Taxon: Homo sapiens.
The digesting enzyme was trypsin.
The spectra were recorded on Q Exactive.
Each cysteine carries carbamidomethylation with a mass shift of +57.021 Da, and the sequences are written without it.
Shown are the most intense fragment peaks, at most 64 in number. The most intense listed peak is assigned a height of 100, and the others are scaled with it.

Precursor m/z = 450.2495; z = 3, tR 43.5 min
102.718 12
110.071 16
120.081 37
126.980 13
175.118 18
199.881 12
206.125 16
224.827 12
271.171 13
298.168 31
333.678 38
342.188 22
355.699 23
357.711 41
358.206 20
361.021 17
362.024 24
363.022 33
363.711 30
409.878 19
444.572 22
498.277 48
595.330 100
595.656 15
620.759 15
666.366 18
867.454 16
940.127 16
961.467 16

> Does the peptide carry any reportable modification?
Nope.

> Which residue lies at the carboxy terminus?
R, arginine.

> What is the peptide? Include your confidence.
1. KRHFNAPSHVR: near certain, 99%

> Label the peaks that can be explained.
immonium H at 110.07 | immonium F at 120.08 | y1+ at 175.12 | y3++ at 206.13 | y5++ at 298.17 | b5-NH3++ at 333.68 | b5++ at 342.19 | prec-NH3+++ at 444.57 | y4+ at 498.28 | y5+ at 595.33 | y6+ at 666.37

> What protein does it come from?
Ribosomal protein uL24-like (RPL26L1, Q9UNX3), residues 16 to 26.

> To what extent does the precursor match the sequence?
Calculation gives m/z 450.2497, hence an error of -0.4 ppm.

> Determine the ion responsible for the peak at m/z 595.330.
mz=595.330; ion=y5+; description=the last 5 residues (PSHVR), charge 1+